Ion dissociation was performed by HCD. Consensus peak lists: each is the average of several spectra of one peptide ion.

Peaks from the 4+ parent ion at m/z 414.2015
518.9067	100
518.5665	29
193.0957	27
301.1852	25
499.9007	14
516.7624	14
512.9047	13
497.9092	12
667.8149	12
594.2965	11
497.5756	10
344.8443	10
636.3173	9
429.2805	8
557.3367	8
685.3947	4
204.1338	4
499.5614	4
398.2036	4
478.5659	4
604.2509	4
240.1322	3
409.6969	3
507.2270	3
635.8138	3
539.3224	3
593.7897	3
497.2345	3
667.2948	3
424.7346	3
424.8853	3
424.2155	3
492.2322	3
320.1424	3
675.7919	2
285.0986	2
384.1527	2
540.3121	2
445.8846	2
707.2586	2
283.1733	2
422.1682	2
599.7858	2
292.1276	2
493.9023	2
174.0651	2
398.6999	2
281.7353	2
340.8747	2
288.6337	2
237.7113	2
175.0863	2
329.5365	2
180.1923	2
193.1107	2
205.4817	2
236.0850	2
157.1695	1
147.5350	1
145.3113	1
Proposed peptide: VGYM[Oxidation]HW[Oxidation]YQQKPGK (prob. 80%); else VGYM[Oxidation]H[Oxidation]WYQQKPGK (prob. 15%)
The peaks do not settle the modification site.
Labelled peaks (best match): y2 (204.1338), y3 (301.1852), y4 (429.2805), y5 (557.3367), y6 (685.3947), y7++ (424.7346), y9++ (594.2965), y10++ (667.8149), y11+++ (499.9007), y12+++ (518.9067), b5 (604.2509), y3-H2O (283.1733), y5-NH3 (540.3121), y10-CH4SO++ (635.8138), precursor-CH4SO++++ (398.2036), precursor-H2O++++ (409.6969), internal-M[Oxidation]H (285.0986), internal-YQ (292.1276)